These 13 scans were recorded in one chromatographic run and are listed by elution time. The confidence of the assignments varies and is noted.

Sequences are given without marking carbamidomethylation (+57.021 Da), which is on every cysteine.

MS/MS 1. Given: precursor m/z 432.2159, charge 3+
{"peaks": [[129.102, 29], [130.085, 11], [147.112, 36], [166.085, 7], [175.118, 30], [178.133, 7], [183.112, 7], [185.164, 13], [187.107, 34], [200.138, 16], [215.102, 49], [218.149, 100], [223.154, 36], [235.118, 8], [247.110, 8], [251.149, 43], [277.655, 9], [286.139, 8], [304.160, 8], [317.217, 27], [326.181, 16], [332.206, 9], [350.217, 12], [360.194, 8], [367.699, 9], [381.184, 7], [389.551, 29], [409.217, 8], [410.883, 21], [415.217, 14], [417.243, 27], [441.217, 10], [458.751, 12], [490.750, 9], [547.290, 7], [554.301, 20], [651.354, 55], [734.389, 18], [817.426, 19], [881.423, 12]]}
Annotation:
ion	m/z
y1	175.118
a2	223.154
b2	251.149
y4²⁺	277.655
y2	304.160
y5²⁺	326.181
b3-H2O	332.206
b3	350.217
internal LVM[Oxidation]	360.194
parent-CH4SO³⁺	410.883
y3	417.243
y4	554.301
y5	651.354
y6-CH4SO	734.389
y7-CH4SO	881.423
Candidate: HLVM[Oxidation]M[Oxidation]PHIER
Estimated probability: 99%
Error: -4.9 ppm | Bonds covered: 7 of 9 | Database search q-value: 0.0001 | Neutral mass: 1293.626 Da

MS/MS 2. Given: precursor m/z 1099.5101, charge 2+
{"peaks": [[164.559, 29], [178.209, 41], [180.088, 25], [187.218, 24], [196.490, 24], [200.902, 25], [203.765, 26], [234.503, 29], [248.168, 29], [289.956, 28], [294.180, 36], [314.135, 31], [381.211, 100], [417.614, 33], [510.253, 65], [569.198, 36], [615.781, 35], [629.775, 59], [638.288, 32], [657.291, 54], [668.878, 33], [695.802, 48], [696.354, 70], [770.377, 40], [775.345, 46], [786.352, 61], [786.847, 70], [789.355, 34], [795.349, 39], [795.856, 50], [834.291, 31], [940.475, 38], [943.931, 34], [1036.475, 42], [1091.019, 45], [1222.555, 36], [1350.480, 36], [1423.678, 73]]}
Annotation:
ion	m/z
y2	294.180
y3	381.211
y4	510.253
b13²⁺	629.775
b7	638.288
y6	696.354
b8	775.345
b16-H2O²⁺	786.352
b16-H2O²⁺ 13C	786.847
b16²⁺	795.349
b16²⁺ 13C	795.856
y8	940.475
b19-H2O²⁺	943.931
y13	1423.678
Candidate: SPGTTHGHHTSSAMLSVESFK
Estimated probability: 90%
Error: -7.5 ppm | Bonds covered: 8 of 20 | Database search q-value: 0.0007 | Neutral mass: 2197.006 Da

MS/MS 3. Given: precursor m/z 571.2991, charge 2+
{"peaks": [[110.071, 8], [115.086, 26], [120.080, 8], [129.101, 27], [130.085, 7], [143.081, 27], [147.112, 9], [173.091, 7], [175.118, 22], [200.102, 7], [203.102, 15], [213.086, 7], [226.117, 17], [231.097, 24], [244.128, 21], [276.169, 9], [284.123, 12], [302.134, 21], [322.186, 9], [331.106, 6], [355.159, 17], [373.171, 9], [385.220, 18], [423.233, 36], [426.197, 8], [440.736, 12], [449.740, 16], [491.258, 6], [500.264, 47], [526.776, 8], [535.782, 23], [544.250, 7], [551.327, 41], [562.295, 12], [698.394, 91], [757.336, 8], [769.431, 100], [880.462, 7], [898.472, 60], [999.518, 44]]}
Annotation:
ion	m/z
a2	115.086
immonium F	120.080
b2	143.081
internal AT	173.091
y1	175.118
internal TE-CO	203.102
internal TE-H2O	213.086
b3-H2O	226.117
internal TE	231.097
b3	244.128
internal FK	276.169
internal ATE-H2O	284.123
internal ATE	302.134
y2	322.186
b4-H2O	355.159
b4	373.171
y6²⁺	385.220
y3	423.233
b5-H2O	426.197
y7-H2O²⁺	440.736
y7²⁺	449.740
y8-H2O²⁺	491.258
y8²⁺	500.264
y9-H2O²⁺	526.776
y9²⁺	535.782
y4	551.327
parent-H2O²⁺	562.295
y5	698.394
y6	769.431
y7-H2O	880.462
y7	898.472
y8	999.518
Candidate: AATEAFKTFR
Estimated probability: 99%
Error: -8.0 ppm | Bonds covered: 9 of 9 | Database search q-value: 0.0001 | Neutral mass: 1140.584 Da

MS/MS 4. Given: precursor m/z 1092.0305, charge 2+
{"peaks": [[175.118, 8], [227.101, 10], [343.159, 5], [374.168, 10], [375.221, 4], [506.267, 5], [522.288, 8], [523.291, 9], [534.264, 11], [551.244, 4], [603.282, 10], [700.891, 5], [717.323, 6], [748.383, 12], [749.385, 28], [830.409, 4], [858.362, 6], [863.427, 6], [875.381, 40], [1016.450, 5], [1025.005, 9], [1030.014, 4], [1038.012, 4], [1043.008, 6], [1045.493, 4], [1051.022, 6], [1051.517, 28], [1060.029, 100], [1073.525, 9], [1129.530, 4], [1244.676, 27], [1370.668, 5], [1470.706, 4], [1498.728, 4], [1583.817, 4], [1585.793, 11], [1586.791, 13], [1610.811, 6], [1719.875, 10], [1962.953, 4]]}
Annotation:
ion	m/z
y1	175.118
internal FEP	374.168
a4	506.267
b4	534.264
b7-NH3	858.362
b7	875.381
b9	1045.493
parent-CH4SO²⁺	1060.029
y11-CH4SO	1244.676
y14-CH4SO	1585.793
y14-CH4SO 13C	1586.791
b14	1610.811
y17-CH4SO	1962.953
Candidate: RTFEPEDIGPNIQLHM[Oxidation]NR
Estimated probability: 90%
Error: -5.7 ppm | Bonds covered: 5 of 17 | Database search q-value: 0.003 | Neutral mass: 2182.046 Da

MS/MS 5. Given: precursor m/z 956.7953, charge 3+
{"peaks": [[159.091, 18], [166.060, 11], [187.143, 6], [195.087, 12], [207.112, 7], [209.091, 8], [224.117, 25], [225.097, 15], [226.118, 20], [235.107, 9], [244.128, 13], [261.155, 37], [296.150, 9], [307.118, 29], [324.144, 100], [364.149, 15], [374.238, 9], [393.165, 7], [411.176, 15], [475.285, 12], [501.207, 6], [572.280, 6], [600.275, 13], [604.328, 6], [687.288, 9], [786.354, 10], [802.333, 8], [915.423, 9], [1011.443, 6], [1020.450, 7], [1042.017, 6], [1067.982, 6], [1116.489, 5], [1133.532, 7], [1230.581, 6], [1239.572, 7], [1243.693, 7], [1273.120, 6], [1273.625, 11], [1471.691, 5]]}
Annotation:
ion	m/z
immonium W	159.091
internal SF-CO	207.112
internal HS	225.097
internal SF	235.107
y2-NH3	244.128
y2	261.155
a2	296.150
b2	324.144
internal SFE	364.149
y3	374.238
b3-H2O	393.165
b3	411.176
y4	475.285
internal HSFE	501.207
y5	604.328
b5	687.288
b6	786.354
b17-NH3²⁺	1011.443
y18²⁺	1042.017
b18-NH3²⁺	1067.982
b21-NH3²⁺	1239.572
y10	1243.693
y22²⁺	1273.120
y22²⁺ 13C	1273.625
Candidate: WHSFEVHSDLSNADRQELLETLNK
Estimated probability: 90%
Error: -6.9 ppm | Bonds covered: 9 of 23 | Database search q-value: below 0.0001 | Neutral mass: 2867.364 Da

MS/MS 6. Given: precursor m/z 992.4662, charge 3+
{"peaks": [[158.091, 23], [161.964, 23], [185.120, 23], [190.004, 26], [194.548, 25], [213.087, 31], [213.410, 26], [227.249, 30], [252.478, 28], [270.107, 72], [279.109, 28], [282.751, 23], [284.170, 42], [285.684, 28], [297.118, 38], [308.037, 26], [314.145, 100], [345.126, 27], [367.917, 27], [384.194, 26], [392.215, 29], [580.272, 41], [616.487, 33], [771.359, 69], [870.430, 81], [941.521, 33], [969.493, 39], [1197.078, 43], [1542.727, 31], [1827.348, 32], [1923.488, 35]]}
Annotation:
ion	m/z
a2	158.091
y2	284.170
b3-NH3	297.118
b3	314.145
y6	771.359
y7	870.430
y8	969.493
Candidate: NAQINNGVESFM[Oxidation]LTENDLVVEETQHK
Estimated probability: 60%
Neutral mass: 2974.377 Da

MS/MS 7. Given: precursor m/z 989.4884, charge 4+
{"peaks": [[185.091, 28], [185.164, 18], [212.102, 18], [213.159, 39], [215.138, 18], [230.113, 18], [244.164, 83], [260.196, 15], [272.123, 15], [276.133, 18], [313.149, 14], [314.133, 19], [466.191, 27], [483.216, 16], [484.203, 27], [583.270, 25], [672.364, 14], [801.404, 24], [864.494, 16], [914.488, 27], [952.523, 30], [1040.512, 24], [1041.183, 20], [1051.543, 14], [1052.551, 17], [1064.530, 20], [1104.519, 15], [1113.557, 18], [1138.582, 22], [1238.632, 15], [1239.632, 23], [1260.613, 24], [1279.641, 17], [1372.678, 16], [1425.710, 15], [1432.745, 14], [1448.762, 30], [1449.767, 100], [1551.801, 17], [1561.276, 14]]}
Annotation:
ion	m/z
b2-H2O	212.102
b2	230.113
y2	244.164
internal GVD	272.123
internal FAG	276.133
b3-H2O	313.149
b3-NH3	314.133
y6	672.364
y7	801.404
y8	914.488
y18²⁺	1040.512
y9	1051.543
y9 13C	1052.551
y24-NH3²⁺	1372.678
Candidate: QTTSTVFAGVDSGFNHLIRPMLYGSSHHIENISNPK
Estimated probability: 60%
Neutral mass: 3953.924 Da

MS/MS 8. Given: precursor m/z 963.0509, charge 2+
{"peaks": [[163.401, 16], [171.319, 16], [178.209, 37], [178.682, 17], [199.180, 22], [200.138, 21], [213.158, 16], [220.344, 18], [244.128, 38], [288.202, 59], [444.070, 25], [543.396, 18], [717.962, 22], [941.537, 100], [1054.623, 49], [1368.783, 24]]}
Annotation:
ion	m/z
a2	199.180
internal DK	244.128
y2	288.202
y8	941.537
y9	1054.623
y12	1368.783
Candidate: LIDKSSNILPLTVQDLR
Estimated probability: 90%
Error: -6.3 ppm | Bonds covered: 4 of 16 | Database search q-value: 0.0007 | Neutral mass: 1924.087 Da

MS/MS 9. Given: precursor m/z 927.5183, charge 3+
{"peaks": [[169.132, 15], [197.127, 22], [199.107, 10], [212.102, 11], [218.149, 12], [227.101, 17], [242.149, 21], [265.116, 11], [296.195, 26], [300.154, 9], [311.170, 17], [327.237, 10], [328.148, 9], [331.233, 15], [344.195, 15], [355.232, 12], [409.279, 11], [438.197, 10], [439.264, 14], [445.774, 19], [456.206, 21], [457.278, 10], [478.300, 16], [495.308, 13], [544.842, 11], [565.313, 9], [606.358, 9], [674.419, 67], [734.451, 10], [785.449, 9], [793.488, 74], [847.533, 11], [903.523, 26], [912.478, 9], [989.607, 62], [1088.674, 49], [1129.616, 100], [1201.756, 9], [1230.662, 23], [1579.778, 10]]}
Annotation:
ion	m/z
internal VP-CO	169.132
internal VP	197.127
internal TP	199.107
internal PN	212.102
y2	218.149
internal PE	227.101
b3	242.149
internal YT	265.116
internal VPV	296.195
internal IGE	300.154
internal PNV	311.170
a4	327.237
internal TPE	328.148
y3	331.233
internal PVF	344.195
b4	355.232
internal PVVI	409.279
internal KPNV	439.264
b9²⁺	445.774
internal PETQ	456.206
internal PVFL	457.278
y4	478.300
b10²⁺	495.308
b11²⁺	544.842
y10²⁺	565.313
internal PNVPVV	606.358
y6	674.419
y7-NH3	785.449
b8	793.488
y8	903.523
b10	989.607
b11	1088.674
y10	1129.616
b12	1201.756
y11	1230.662
y14	1579.778
Candidate: AGIIKPNVPVVIGEYTPETQPVFLAK
Estimated probability: 99%
Error: -6.9 ppm | Bonds covered: 14 of 25 | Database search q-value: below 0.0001 | Neutral mass: 2779.533 Da

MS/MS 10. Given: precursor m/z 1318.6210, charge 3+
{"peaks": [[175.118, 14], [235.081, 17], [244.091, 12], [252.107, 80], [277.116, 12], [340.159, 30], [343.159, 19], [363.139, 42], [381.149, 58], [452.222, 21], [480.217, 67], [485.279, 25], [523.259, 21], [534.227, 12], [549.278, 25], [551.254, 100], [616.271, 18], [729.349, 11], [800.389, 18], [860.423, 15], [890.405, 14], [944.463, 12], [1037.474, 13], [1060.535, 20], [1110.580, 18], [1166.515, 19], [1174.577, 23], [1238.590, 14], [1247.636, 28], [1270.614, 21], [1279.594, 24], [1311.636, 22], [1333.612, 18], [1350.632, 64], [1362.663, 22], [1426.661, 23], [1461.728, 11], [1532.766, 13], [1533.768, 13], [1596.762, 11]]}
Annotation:
ion	m/z
y1	175.118
b2-NH3	235.081
internal NE	244.091
b2	252.107
internal FE	277.116
internal PNQ	340.159
internal NEV	343.159
b3-H2O	363.139
b3	381.149
a4	452.222
b4	480.217
y4-CH4SO	485.279
a5	523.259
b5-NH3	534.227
y4	549.278
b5	551.254
internal PNQFE	616.271
internal PNQFEL	729.349
y7-CH4SO	860.423
b8	890.405
b9	1037.474
y9-CH4SO	1060.535
b10	1166.515
y10-CH4SO	1174.577
y10	1238.590
b11	1279.594
y11-CH4SO	1311.636
b12-NH3	1333.612
b12	1350.632
y12-CH4SO	1426.661
y27²⁺	1596.762
Candidate: HNEVAPNQFELAPIFEETNLAVDHNSLLM[Oxidation]DVM[Oxidation]QR
Estimated probability: 90%
Error: -7.9 ppm | Bonds covered: 13 of 33 | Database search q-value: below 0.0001 | Neutral mass: 3952.841 Da

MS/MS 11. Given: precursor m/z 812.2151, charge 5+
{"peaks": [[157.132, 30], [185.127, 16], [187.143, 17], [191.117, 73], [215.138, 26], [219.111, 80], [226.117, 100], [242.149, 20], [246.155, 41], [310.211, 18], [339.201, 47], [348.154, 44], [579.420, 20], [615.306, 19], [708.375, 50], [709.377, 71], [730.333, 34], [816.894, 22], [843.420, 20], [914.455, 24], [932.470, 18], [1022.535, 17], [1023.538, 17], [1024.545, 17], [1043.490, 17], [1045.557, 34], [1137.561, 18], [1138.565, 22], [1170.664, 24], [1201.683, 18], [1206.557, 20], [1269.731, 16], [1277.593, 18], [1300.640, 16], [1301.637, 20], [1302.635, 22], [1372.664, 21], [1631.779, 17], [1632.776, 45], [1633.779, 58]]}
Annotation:
ion	m/z
a2	157.132
b2	185.127
b3	242.149
y5	615.306
y6	730.333
y7	843.420
y8	914.455
y9	1043.490
y10	1206.557
y11	1277.593
Candidate: LAGINSLTITLLAESLKSYKSSM[Oxidation]DQVAYEALDTETHK
Estimated probability: 90%
Error: -5.5 ppm | Bonds covered: 9 of 36 | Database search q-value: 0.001 | Neutral mass: 4056.039 Da

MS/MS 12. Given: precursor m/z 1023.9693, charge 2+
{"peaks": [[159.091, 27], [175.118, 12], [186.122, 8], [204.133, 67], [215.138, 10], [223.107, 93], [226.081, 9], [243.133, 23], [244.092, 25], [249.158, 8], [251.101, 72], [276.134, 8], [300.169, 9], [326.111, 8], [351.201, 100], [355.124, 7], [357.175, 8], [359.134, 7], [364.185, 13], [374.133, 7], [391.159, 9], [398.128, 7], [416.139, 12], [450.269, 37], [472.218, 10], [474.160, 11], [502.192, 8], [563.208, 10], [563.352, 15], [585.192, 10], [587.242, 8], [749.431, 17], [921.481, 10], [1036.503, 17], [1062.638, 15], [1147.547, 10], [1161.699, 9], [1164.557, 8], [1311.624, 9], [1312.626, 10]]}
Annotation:
ion	m/z
immonium W	159.091
y2-H2O	186.122
y2	204.133
internal LE-CO	215.138
a2	223.107
internal EN-H2O	226.081
internal LE	243.133
internal EN	244.092
b2	251.101
internal FQ	276.134
internal WL	300.169
y3	351.201
internal LEN	357.175
internal GDW	359.134
b3	364.185
internal NEF	391.159
internal QDGD	416.139
y4	450.269
internal GDWL	472.218
internal DGDW	474.160
y5	563.352
y6	749.431
y8	921.481
y9	1036.503
y10	1164.557
y11	1311.624
y11 13C	1312.626
Candidate: SYLENEFQDGDWLVFGK
Estimated probability: 99%
Error: -6.4 ppm | Bonds covered: 11 of 16 | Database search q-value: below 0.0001 | Neutral mass: 2045.924 Da

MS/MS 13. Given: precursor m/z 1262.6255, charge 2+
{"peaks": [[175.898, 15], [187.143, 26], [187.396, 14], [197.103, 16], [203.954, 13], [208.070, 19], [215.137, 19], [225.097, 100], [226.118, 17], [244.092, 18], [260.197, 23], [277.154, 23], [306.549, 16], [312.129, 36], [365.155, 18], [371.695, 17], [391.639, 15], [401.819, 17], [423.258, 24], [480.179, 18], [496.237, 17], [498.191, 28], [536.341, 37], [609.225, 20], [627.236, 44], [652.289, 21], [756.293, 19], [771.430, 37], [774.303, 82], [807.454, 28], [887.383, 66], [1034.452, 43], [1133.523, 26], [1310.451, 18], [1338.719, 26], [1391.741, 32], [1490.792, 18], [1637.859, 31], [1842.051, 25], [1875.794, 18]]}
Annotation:
ion	m/z
a2	197.103
b2	225.097
internal NE	244.092
y2	260.197
internal LY	277.154
b3	312.129
b4-H2O	365.155
y3	423.258
b5-H2O	480.179
b5	498.191
y4	536.341
b6-H2O	609.225
b6	627.236
b7-H2O	756.293
b7	774.303
y7	807.454
b8	887.383
b9	1034.452
b10	1133.523
y12	1391.741
y13	1490.792
y14	1637.859
Candidate: SHSADEFIFVNEIVEGVDLYIK
Estimated probability: 99%
Error: -6.7 ppm | Bonds covered: 12 of 21 | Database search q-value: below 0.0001 | Neutral mass: 2523.236 Da

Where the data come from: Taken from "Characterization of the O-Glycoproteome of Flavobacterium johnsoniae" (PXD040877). In terms of species, the sample is from Flavobacterium johnsoniae UW101. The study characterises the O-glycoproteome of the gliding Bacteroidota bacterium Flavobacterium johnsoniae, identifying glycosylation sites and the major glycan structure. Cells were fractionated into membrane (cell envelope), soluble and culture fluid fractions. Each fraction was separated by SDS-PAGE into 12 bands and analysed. Sample details: strain: UW101; material: soluble fraction; extract: SDS-PAGE gel bands, trypsin digest. Enzyme: trypsin. The instrument used was Orbitrap Fusion Lumos.